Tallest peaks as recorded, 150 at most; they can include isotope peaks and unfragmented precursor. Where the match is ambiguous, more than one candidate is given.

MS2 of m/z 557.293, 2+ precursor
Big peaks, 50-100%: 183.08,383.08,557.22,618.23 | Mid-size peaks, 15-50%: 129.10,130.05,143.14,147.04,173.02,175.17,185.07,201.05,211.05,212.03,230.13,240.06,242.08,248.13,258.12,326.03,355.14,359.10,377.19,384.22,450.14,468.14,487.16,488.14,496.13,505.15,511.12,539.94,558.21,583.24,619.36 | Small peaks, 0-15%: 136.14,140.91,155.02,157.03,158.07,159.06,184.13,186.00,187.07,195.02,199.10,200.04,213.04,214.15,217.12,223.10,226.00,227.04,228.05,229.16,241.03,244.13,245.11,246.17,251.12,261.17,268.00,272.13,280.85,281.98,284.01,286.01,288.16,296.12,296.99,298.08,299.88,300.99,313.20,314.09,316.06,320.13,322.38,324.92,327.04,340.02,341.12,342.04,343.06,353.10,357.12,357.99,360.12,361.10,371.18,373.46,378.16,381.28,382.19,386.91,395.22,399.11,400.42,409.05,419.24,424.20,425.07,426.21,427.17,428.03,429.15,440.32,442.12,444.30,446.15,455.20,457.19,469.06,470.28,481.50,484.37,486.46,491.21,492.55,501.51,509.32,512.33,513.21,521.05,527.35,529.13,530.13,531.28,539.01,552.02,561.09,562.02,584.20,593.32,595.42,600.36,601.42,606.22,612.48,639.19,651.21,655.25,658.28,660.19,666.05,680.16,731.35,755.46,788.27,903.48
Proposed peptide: [Ammonia-loss]-QVDGLIQETK
How sure: 0.99
Formula: C48H80N12O18 | Calculated monoisotopic mass: 1112.5714 Da | Explained intensity: 33% | Species: Rattus norvegicus | Residues the ladder does not order: Q1-V2
Matched peaks: y1-H2O (129.10), y1 (147.04), a2 (183.08), b2 (211.05), y2-H2O (230.13), y2 (248.13), b3 (326.03), y3-H2O (359.10), y3 (377.19), b4 (383.08), b4 M+1 (384.22), y4-H2O (487.16), y4-NH3 (488.14), b5 (496.13), y4 (505.15), y5 (618.23), y5 M+1 (619.36), y6 (731.35), y8 (903.48)

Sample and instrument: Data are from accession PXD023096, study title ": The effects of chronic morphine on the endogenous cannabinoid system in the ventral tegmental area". Organism(s): Rattus norvegicus. Sample conditions: strain: Sprague Dawley; material: ventral tegmental area tissue; extract: RIPA lysate, SDS-PAGE in-gel trypsin digest. The instrument was Orbitrap Fusion Lumos. MS2 resolution: low (0.5 m/z tolerance).